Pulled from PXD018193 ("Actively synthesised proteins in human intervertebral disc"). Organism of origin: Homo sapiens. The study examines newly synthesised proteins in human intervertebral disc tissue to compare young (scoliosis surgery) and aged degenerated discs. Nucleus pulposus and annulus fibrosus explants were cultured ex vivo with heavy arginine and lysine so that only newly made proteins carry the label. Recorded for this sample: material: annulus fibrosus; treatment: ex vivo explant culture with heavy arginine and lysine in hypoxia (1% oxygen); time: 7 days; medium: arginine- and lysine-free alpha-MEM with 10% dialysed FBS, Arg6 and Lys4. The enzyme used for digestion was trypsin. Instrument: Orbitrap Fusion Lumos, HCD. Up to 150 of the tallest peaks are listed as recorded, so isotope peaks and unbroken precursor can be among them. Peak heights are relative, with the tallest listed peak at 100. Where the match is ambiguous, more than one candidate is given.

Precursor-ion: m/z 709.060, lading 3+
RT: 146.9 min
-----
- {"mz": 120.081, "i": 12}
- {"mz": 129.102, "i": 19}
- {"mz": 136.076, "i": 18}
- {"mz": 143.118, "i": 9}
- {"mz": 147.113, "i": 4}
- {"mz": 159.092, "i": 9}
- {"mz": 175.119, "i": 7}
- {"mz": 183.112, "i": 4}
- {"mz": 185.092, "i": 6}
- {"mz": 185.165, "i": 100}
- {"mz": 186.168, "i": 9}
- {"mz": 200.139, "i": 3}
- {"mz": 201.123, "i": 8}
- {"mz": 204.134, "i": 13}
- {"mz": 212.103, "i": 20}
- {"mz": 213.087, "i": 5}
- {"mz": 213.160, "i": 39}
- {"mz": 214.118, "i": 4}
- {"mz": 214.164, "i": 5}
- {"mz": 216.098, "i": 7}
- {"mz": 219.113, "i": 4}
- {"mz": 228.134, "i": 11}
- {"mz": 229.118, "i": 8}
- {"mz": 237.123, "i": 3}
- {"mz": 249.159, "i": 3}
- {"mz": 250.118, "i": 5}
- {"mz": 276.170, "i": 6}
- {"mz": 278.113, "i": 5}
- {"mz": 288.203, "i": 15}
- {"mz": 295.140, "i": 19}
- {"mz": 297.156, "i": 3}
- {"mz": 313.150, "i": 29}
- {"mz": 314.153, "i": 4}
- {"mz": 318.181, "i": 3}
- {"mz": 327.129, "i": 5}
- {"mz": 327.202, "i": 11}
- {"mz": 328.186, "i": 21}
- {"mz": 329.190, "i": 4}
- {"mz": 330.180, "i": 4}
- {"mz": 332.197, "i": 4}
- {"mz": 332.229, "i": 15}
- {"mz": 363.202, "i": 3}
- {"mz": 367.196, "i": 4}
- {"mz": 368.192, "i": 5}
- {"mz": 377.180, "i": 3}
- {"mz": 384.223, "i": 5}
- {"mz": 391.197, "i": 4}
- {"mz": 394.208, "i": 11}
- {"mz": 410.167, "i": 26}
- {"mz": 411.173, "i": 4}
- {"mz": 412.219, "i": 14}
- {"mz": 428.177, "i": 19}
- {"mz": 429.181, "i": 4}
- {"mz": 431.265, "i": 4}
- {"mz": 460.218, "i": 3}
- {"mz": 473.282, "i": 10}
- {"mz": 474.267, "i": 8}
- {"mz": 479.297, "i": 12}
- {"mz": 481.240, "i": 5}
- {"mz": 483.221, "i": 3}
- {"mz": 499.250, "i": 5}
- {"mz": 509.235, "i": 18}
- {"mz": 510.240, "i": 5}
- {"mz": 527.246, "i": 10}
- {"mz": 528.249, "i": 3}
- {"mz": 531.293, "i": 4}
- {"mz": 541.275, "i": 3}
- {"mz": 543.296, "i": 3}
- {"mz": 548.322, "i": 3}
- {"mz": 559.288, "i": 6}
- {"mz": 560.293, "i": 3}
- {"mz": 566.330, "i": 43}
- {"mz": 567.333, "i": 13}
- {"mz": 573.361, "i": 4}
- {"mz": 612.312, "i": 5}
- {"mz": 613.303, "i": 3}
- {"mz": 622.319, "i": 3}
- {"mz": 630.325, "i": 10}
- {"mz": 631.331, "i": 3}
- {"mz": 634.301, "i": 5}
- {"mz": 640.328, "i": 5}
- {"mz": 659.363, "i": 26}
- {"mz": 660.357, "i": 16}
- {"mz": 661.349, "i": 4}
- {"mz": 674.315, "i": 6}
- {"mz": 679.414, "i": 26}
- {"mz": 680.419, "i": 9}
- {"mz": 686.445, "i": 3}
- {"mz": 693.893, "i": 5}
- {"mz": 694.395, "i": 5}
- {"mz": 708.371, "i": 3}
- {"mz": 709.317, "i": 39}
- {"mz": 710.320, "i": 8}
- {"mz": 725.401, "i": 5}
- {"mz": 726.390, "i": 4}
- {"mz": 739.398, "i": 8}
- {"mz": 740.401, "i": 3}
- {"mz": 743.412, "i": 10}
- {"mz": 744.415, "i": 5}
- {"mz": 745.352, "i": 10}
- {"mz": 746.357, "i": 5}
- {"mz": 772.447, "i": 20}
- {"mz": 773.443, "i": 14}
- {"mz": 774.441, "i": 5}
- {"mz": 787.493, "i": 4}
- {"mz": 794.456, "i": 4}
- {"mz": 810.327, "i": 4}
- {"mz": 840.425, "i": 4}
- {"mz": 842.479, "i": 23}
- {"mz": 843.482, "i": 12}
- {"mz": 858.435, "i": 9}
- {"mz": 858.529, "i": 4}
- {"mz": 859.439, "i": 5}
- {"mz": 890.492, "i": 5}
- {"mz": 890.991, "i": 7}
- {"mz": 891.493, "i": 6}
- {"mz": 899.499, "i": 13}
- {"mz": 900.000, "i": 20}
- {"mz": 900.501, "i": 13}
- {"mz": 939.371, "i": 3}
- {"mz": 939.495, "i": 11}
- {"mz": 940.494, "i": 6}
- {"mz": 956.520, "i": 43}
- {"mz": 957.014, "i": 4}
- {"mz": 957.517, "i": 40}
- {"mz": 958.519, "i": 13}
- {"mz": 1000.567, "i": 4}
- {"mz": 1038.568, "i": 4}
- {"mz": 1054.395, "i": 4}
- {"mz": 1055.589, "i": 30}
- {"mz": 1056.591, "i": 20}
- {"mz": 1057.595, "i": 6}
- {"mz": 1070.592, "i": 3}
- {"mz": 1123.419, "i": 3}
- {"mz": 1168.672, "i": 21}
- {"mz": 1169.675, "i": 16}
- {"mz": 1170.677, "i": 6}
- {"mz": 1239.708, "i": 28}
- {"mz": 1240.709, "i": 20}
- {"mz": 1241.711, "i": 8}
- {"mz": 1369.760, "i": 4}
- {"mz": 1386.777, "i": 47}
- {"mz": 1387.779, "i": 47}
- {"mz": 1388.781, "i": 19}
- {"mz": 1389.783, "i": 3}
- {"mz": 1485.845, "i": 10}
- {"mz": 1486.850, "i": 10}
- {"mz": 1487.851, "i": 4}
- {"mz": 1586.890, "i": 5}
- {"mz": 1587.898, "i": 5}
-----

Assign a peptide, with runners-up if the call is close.
VLDPNTVFALVNYISFKGK
Certainty: 99%
Close rivals: nothing close

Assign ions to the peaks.
y1 (147.113), y2 (204.134), y3 (332.229), y4 (479.297), y5 (566.330), y6 (679.414), y7 (842.479), y8 (956.520), y9 (1055.589), y10 (1168.672), y11 (1239.708), y12 (1386.777), y12^2+ (693.893), y13 (1485.845), y14 (1586.890), y16^2+ (899.499), b2 (213.160), b3 (328.186), b6 (640.328), b7 (739.398), b10 (1070.592), y1-H2O (129.102), y5-H2O (548.322), y9-NH3 (1038.568), y12-NH3 (1369.760), y16-H2O^2+ (890.492), y16-NH3^2+ (890.991), b6-H2O (622.319), b9-H2O (939.495), a2 (185.165), internal TV-H2O (183.112), internal DP-CO (185.092), internal TV (201.123), internal PN (212.103), internal DP (213.087), internal VN (214.118), internal NT (216.098), internal FA (219.113), internal LD (229.118), internal NY-CO (250.118), internal FK (276.170), internal NY (278.113), internal PNT-H2O (295.140), internal PNT (313.150), internal VFA (318.181), internal DPN (327.129), internal LVN (327.202), internal FAL (332.197), internal SFK (363.202), internal VNY (377.180), internal NYI (391.197), internal PNTV (412.219), internal DPNT (428.177), internal VFAL (431.265), internal PNTVF (559.288), internal PNTVFA (630.325), immonium F (120.081), immonium Y (136.076), a2 iso1 (186.168), b2 iso1 (214.164), internal PNT iso1 (314.153), b3 iso1 (329.190), internal DPNT iso1 (429.181), internal PNTVF iso1 (560.293), y5 iso1 (567.333), internal PNTVFA iso1 (631.331), y6 iso1 (680.419), y12^2+ iso1 (694.395), b7 iso1 (740.401), y7 iso1 (843.482), y16-NH3^2+ iso1 (891.493), y16^2+ iso1 (900.000), y16^2+ iso2 (900.501), b9-H2O iso1 (940.494), y8 iso1 (957.517), y8 iso2 (958.519), y9 iso1 (1056.591), y9 iso2 (1057.595), y10 iso1 (1169.675), y10 iso2 (1170.677), y11 iso1 (1240.709), y11 iso2 (1241.711), y12 iso1 (1387.779), y12 iso2 (1388.781), y12 iso3 (1389.783), y13 iso1 (1486.850), y13 iso2 (1487.851), y14 iso1 (1587.898)

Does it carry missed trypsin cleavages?
Yes, 1; the enzyme did not cut after K17.

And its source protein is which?
Alpha-1-antiproteinase (SERPINA1, P34955, Bos taurus), residues 197 to 215.

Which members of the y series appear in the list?
y1, y2, y3, y4, y5, y6, y7, y8, y9, y10, y11, y12, y13, y14 and y16.